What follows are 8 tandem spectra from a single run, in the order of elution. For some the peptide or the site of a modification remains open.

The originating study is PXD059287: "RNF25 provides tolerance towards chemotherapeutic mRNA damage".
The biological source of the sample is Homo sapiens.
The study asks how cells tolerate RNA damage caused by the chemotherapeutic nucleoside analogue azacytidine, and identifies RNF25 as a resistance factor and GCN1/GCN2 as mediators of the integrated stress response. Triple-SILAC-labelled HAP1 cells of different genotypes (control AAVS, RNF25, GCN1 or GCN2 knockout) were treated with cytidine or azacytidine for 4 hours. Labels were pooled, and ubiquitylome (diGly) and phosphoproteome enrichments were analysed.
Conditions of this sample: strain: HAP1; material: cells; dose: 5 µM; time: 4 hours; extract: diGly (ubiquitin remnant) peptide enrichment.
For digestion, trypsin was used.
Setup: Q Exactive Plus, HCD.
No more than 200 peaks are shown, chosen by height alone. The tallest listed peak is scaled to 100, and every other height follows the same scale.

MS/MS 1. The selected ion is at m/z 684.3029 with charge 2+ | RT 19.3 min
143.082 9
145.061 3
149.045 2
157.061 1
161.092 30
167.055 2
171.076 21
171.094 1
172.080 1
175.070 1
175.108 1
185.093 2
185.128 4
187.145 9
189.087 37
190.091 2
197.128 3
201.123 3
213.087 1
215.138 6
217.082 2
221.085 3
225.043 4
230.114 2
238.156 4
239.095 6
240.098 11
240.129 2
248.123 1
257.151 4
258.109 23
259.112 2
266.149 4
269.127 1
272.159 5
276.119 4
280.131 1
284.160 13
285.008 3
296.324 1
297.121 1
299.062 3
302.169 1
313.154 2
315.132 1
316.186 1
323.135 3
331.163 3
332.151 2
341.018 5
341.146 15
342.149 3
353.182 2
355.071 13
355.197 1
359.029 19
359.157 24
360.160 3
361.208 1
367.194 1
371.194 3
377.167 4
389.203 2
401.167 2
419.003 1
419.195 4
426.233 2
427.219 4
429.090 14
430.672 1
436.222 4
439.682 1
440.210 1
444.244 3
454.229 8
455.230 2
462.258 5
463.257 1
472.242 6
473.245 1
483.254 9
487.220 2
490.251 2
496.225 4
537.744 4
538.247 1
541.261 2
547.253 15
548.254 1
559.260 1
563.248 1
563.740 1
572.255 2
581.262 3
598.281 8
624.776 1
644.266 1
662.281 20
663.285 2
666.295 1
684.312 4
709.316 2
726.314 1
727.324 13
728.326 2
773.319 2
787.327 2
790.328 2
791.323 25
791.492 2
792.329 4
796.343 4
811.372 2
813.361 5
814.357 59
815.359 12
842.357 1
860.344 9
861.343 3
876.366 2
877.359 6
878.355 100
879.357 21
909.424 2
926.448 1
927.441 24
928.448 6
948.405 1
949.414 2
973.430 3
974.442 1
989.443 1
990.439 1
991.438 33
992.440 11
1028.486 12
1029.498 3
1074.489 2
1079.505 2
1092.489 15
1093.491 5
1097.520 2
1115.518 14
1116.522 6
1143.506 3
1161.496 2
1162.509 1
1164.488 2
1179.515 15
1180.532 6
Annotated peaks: 878.355 is y7+, 814.357 is y7-CH4SO+, 189.087 is b2+, 991.438 is y8+, 161.092 is a2+, 791.323 is y6+, 927.441 is y8-CH4SO+, 359.157 is b4-H2O+, 258.109 is b3-H2O+, 879.357 is y7+ iso1, 171.076 is b2-H2O+, 662.281 is y5+, 1179.515 is y10+, 547.253 is y4+, 1092.489 is y9+, 1115.518 is y10-CH4SO+, 284.160 is STL-H2O internal, 727.324 is y6-CH4SO+, 1028.486 is y9-CH4SO+, 815.359 is y7-CH4SO+ iso1, 992.440 is y8+ iso1, 483.254 is y4-CH4SO+, 187.145 is TL-CO internal, 860.344 is y7-H2O+, 598.281 is y5-CH4SO+, 928.448 is y8-CH4SO+ iso1, 472.242 is b5-H2O+, 215.138 is TL internal, 1116.522 is y10-CH4SO+ iso1, 462.258 is a5+, 272.159 is y2+, 1093.491 is y9+ iso1, 419.195 is y3+, 792.329 is y6+ iso1, 537.744 is y9-H2O++, 496.225 is y8++, 276.119 is b3+, 185.128 is y1+, 377.167 is b4+, 360.160 is b4-H2O+ iso1, 197.128 is TL-H2O internal, 581.262 is y10-H2O++, 861.343 is y7-H2O+ iso1, 973.430 is y8-H2O+, 1029.498 is y9-CH4SO+ iso1, 201.123 is LS internal, 190.091 is b2+ iso1, 728.326 is y6-CH4SO+ iso1, 259.112 is b3-H2O+ iso1, 773.319 is y6-H2O+, 217.082 is SE internal, 389.203 is SSTL internal, 490.251 is b5+, 663.285 is y5+ iso1, 949.414 is b9+, 487.220 is y8-H2O++, 548.254 is y4+ iso1, 172.080 is b2-H2O+ iso1, 157.061 is SS-H2O internal, 355.197 is y3-CH4SO+, 463.257 is a5+ iso1, 974.442 is y8-H2O+ iso1, 473.245 is b5-H2O+ iso1, 624.776 is y11-H2O++, 644.266 is y5-H2O+, 175.070 is SS internal, 248.123 is a3+, 430.672 is y7-H2O++, 538.247 is y9-H2O++ iso1, 302.169 is STL internal, 439.682 is y7++
Putative peptide: TSSTLSEDQM(+15.99)SR(+10.01)
Confidence in the match: confident
Modifications: oxidation on M10 and a heavy SILAC label on R12
Theoretical neutral mass: 1366.5910 Da
Matched intensity: 73%

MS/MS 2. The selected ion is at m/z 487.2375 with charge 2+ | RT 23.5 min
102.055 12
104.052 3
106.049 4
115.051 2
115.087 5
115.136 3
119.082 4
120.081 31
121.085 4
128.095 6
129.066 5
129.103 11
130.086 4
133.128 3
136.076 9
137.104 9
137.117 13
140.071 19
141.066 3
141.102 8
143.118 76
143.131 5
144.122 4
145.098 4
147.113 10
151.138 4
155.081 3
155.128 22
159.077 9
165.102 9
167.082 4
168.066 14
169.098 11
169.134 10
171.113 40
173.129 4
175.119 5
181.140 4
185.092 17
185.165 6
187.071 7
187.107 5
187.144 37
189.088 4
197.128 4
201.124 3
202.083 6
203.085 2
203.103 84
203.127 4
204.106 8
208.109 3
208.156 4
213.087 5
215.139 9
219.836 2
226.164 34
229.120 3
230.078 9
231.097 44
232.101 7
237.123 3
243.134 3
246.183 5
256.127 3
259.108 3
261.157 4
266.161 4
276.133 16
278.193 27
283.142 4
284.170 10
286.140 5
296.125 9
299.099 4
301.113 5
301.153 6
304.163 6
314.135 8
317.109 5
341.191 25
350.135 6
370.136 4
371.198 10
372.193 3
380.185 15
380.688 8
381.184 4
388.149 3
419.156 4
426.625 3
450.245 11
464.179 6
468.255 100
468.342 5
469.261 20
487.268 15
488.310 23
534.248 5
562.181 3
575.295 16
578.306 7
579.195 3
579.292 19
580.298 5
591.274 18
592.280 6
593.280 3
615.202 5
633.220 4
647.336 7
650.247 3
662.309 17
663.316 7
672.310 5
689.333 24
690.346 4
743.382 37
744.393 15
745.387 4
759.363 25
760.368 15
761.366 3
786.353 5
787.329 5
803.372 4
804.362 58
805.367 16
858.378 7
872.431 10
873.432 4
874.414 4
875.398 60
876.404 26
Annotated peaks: 468.255 is y4+, 203.103 is a2+, 231.097 is b2+, 743.382 is y6+, 120.081 is immonium F, 155.128 is y1+, 469.261 is y4+ iso1, 579.292 is y5-NH3+, 137.117 is y1-H2O+, 102.055 is immonium E, 450.245 is y4-H2O+, 371.198 is y3+, 872.431 is y7+, 284.170 is y2+, 296.125 is PSE-H2O internal, 314.135 is PSE internal, 204.106 is a2+ iso1, 232.101 is b2+ iso1, 578.306 is y5-H2O+, 580.298 is y5-NH3+ iso1, 213.087 is b2-H2O+, 873.432 is y7+ iso1, 266.161 is y2-H2O+, 121.085 is immonium F iso1, 372.193 is y6++
Putative peptide: TEFQPSEK(+8.01)
Confidence in the match: confident
Modifications: a heavy SILAC label on K8
Theoretical neutral mass: 972.4644 Da
Matched intensity: 31%

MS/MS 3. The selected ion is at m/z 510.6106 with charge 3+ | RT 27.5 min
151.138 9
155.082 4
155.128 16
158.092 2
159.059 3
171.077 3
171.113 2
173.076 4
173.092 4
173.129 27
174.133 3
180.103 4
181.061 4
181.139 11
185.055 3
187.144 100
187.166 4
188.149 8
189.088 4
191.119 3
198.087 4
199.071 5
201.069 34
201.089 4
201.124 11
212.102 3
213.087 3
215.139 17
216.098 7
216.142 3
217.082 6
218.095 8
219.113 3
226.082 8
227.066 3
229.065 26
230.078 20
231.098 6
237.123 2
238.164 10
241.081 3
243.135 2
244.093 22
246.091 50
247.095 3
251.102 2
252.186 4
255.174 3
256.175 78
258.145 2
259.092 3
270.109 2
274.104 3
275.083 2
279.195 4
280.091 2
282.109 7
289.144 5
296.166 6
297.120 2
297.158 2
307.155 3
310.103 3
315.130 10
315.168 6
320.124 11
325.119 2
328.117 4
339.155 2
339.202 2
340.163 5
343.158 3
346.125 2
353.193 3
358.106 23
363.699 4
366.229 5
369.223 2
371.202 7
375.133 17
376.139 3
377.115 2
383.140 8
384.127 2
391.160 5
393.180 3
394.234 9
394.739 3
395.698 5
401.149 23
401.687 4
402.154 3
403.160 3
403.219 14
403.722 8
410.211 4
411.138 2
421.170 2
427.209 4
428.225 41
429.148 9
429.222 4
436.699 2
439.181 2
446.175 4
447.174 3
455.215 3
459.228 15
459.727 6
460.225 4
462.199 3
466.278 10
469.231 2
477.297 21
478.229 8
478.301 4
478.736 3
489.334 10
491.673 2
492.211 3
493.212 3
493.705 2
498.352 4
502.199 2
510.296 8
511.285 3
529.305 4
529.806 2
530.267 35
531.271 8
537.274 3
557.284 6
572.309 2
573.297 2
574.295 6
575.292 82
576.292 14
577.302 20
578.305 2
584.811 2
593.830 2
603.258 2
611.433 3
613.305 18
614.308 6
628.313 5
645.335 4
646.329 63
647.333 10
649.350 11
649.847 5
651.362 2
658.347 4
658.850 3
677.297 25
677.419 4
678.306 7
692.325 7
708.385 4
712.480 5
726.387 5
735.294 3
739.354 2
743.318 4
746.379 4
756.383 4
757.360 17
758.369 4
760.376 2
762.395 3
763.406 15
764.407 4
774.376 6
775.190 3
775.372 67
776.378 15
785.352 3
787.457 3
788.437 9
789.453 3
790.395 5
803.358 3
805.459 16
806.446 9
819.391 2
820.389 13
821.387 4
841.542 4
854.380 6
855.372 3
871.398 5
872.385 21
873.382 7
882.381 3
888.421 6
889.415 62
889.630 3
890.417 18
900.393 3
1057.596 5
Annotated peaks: 187.144 is a2+, 215.139 is b2+, 649.350 is y11-H2O++, 151.138 is y1+, 188.149 is a2+ iso1, 574.295 is b10-NH3++, 712.480 is y6+, 366.229 is y3+, 649.847 is y11-H2O++ iso1, 1057.596 is y9+, 252.186 is y2+, 529.305 is y9++, 658.347 is y11++, 498.352 is y4+, 455.215 is b4-H2O+, 658.850 is y11++ iso1, 216.142 is b2+ iso1, 611.433 is y5+, 584.811 is y10-H2O++, 529.806 is y9++ iso1, 593.830 is y10++
Putative peptide: TIEESEETLK(+4.03)NTK(+4.03)
Confidence in the match: tentative

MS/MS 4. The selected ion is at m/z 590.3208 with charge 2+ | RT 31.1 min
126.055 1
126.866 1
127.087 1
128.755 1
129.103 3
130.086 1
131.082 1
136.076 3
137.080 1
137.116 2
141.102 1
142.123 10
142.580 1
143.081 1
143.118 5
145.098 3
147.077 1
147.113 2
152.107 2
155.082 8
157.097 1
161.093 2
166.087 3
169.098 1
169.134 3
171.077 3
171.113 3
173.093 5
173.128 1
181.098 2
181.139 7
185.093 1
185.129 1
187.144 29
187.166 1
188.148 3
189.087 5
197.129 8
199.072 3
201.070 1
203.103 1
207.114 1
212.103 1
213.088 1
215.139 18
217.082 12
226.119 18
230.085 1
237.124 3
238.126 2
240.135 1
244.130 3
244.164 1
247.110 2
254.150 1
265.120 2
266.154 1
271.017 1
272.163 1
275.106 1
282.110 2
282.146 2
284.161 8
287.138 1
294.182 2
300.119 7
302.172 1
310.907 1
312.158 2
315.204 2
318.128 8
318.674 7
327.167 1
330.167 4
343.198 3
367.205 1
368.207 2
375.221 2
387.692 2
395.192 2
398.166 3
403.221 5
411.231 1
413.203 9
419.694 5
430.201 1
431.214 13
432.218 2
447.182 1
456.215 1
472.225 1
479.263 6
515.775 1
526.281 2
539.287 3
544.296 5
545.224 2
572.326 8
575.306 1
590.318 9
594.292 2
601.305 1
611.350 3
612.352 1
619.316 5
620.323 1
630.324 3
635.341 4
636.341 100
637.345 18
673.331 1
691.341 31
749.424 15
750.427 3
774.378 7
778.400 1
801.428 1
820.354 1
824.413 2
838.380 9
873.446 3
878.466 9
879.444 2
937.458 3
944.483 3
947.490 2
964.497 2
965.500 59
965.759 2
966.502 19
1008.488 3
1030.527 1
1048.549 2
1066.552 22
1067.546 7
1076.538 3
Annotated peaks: 636.341 is y5+, 965.500 is y8+, 187.144 is a2+, 1066.552 is y9+, 966.502 is y8+ iso1, 226.119 is PQ internal, 215.139 is b2+, 637.345 is y5+ iso1, 749.424 is y6+, 431.214 is b4+, 217.082 is SE internal, 413.203 is b4-H2O+, 878.466 is y7+, 590.318 is precursor++, 318.128 is TSE internal, 197.129 is b2-H2O+, 284.161 is b3-H2O+, 1067.546 is y9+ iso1, 300.119 is TSE-H2O internal, 181.139 is y1+, 318.674 is y5++, 619.316 is y5-NH3+, 189.087 is TS internal, 403.221 is a4+, 544.296 is b5+, 330.167 is SEI internal, 171.077 is TS-H2O internal, 750.427 is y6+ iso1, 188.148 is a2+ iso1, 539.287 is y4+, 199.072 is SE-H2O internal, 432.218 is b4+ iso1, 947.490 is y8-H2O+, 526.281 is b5-H2O+, 1048.549 is y9-H2O+, 161.093 is TS-CO internal, 312.158 is SEI-H2O internal, 375.221 is y6++, 411.231 is y3+, 327.167 is PQT internal, 620.323 is y5-NH3+ iso1, 302.172 is b3+
Putative peptide: ITSEIPQTER(+6.02)
Confidence in the match: confident
Modifications: a heavy SILAC label on R10
Theoretical neutral mass: 1178.6238 Da
Matched intensity: 65%

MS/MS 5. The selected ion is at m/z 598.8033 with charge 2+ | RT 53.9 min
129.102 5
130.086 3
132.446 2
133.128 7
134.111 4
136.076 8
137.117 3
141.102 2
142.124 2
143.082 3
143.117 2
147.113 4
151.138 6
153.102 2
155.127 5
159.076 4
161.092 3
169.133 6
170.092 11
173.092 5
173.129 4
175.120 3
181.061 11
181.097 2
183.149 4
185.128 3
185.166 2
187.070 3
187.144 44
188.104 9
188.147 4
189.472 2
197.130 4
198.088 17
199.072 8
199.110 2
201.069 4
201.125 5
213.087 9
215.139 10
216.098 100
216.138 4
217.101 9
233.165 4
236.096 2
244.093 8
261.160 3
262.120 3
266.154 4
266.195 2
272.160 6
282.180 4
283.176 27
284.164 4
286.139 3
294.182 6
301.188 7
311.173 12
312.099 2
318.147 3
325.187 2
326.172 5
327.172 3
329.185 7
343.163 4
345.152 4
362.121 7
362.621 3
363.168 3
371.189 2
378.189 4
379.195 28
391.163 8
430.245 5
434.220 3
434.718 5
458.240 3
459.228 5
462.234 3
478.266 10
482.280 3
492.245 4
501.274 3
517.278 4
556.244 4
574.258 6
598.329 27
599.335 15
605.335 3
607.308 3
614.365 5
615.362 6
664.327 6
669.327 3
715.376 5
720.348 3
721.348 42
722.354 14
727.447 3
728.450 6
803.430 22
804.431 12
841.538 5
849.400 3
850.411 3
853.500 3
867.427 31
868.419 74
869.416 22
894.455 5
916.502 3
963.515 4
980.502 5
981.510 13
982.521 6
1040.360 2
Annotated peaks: 216.098 is b3+, 868.419 is y7+, 187.144 is TL-CO internal, 721.348 is y6+, 379.195 is y2+, 869.416 is y7+ iso1, 198.088 is b3-H2O+, 722.354 is y6+ iso1, 981.510 is y8+, 311.173 is b4-H2O+, 215.139 is TL internal, 478.266 is y3+, 217.101 is b3+ iso1, 188.104 is a3+, 244.093 is GGE internal, 391.163 is FGGE internal, 329.185 is b4+, 301.188 is a4+, 133.128 is y1-H2O+, 982.521 is y8+ iso1, 664.327 is y5+, 151.138 is y1+, 272.160 is GTL internal, 434.718 is y7++, 343.163 is GGEV internal, 188.147 is TL-CO internal iso1, 197.130 is TL-H2O internal, 134.111 is y1-NH3+, 159.076 is GT internal, 233.165 is LF-CO internal, 261.160 is LF internal, 850.411 is y7-H2O+, 607.308 is y4+, 262.120 is FGG internal, 458.240 is b5-H2O+, 286.139 is GEV internal, 187.070 is GE internal
Putative peptide: GGTLFGGEVC[+125.0477]K[+4.0251]
Confidence in the match: fairly confident

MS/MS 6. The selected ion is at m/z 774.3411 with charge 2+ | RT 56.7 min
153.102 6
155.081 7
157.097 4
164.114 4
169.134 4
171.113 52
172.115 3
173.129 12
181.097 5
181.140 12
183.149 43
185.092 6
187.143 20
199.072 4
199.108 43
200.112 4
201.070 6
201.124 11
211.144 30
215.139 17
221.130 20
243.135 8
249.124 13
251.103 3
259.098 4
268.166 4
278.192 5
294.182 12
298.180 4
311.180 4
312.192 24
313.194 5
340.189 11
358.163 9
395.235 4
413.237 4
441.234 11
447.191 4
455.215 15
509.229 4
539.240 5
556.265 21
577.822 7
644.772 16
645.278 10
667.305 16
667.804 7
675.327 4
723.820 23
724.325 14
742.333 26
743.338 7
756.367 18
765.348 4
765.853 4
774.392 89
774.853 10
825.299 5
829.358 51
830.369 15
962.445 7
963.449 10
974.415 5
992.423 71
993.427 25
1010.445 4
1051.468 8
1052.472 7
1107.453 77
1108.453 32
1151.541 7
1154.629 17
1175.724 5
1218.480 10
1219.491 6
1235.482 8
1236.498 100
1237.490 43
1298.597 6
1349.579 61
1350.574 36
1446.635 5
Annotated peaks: 1236.498 is y9+, 1107.453 is y8+, 992.423 is b9+, 1349.579 is y10+, 171.113 is a2+, 829.358 is y6+, 183.149 is PL-CO internal, 199.108 is b2+, 1350.574 is y10+ iso1, 1108.453 is y8+ iso1, 211.144 is PL internal, 742.333 is y5+, 993.427 is b9+ iso1, 312.192 is b3+, 723.820 is y11++, 556.265 is b5+, 215.139 is LE-CO internal, 667.305 is y4-H2O+, 455.215 is PLED internal, 830.369 is y6+ iso1, 724.325 is y11++ iso1, 181.140 is y1+, 294.182 is b3-H2O+, 340.189 is PLE internal, 441.234 is b4+, 1218.480 is y9-H2O+, 358.163 is LED internal, 243.135 is LE internal, 743.338 is y5+ iso1, 1219.491 is y9-H2O+ iso1, 974.415 is b9-H2O+, 539.240 is y3-NH3+, 181.097 is b2-H2O+, 1446.635 is y11+, 313.194 is b3+ iso1, 311.180 is y2-NH3+, 765.348 is precursor-H2O++, 765.853 is precursor-H2O++ iso1, 164.114 is y1-NH3+, 200.112 is b2+ iso1, 251.103 is YS internal, 172.115 is a2+ iso1
Putative peptide: TPLEDYSGEC[+125.0477]FR[+6.0201]
Confidence in the match: fairly confident

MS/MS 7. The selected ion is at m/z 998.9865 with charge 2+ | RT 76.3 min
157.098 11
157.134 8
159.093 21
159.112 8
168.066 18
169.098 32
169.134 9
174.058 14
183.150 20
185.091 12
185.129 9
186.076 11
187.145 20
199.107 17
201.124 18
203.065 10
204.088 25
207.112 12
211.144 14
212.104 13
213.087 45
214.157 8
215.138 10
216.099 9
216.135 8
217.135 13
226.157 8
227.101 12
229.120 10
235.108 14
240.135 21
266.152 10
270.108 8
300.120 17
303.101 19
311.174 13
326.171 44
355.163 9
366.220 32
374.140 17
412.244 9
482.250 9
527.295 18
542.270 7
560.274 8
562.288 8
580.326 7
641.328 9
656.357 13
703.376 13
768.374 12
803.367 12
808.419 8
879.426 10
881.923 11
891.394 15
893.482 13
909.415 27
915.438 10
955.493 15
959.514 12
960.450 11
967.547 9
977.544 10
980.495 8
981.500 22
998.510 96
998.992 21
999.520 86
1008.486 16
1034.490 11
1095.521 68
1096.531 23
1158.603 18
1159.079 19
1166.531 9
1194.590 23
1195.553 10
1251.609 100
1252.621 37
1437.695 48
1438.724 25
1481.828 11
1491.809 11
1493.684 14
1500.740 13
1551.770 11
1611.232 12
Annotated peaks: 1251.609 is y11+, 1095.521 is y9+, 1437.695 is y12+, 326.171 is PDL internal, 1252.621 is y11+ iso1, 366.220 is y3+, 909.415 is y7+, 1194.590 is y10+, 1096.531 is y9+ iso1, 159.093 is immonium W, 300.120 is SPD internal, 1008.486 is y8+, 891.394 is y7-H2O+, 235.108 is b2+, 207.112 is a2+, 803.367 is b7+, 881.923 is y15++, 560.274 is b5+, 542.270 is b5-H2O+
Putative peptide: FSPDLWGVSVC[+125.0477]TVDGQR[+6.0201]
Confidence in the match: fairly confident

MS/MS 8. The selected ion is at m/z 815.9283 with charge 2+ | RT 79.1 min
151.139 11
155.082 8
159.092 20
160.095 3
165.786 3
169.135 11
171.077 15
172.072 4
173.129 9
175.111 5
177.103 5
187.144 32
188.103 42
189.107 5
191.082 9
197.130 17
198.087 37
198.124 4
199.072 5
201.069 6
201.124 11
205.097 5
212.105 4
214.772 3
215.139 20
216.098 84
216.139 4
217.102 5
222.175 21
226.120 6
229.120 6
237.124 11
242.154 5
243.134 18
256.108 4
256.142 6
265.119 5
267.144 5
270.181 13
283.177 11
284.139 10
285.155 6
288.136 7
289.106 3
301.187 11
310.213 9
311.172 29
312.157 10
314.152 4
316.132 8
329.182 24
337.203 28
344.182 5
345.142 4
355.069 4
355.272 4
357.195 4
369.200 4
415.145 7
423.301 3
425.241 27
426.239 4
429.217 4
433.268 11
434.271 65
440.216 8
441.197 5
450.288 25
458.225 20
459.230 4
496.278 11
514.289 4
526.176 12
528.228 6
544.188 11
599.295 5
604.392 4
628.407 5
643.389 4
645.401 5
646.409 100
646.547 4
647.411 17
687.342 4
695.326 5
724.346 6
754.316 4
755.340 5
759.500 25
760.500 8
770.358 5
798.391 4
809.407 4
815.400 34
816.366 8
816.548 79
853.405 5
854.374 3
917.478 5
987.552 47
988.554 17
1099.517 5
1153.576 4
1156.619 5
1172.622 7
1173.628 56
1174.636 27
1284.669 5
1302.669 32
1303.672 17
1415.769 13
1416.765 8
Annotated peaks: 646.409 is y6+, 216.098 is b2+, 1173.628 is y9+, 987.552 is y8+, 188.103 is a2+, 198.087 is b2-H2O+, 187.144 is TL-CO internal, 1302.669 is y10+, 311.172 is b3-H2O+, 337.203 is y3+, 425.241 is PVID internal, 1174.636 is y9+ iso1, 759.500 is y7+, 450.288 is y4+, 329.182 is b3+, 222.175 is y2+, 159.092 is immonium W, 458.225 is b4+, 215.139 is TL internal, 243.134 is LE internal, 1303.672 is y10+ iso1, 988.554 is y8+ iso1, 197.130 is PV internal, 647.411 is y6+ iso1, 1415.769 is y11+, 526.176 is EWC[+125.0477]-H2O internal, 151.139 is y1+, 544.188 is EWC[+125.0477] internal, 496.278 is PVIDA internal, 301.187 is a3+, 169.135 is PV-CO internal, 201.124 is ID-CO internal, 312.157 is b3-NH3+, 310.213 is LPV internal, 440.216 is b4-H2O+, 1416.765 is y11+ iso1, 316.132 is EW internal, 760.500 is y7+ iso1, 288.136 is EW-CO internal, 415.145 is WC[+125.0477] internal, 528.228 is WC[+125.0477]L internal, 229.120 is ID internal, 344.182 is TLE internal, 441.197 is b4-NH3+, 1284.669 is y10-H2O+, 199.072 is b2-NH3+, 189.107 is a2+ iso1, 217.102 is b2+ iso1, 429.217 is LEW internal, 459.230 is b4+ iso1, 160.095 is immonium W iso1, 423.301 is LPVI internal
Putative peptide: NTLEWC[+125.0477]LPVIDAK[+4.0251]
Confidence in the match: fairly confident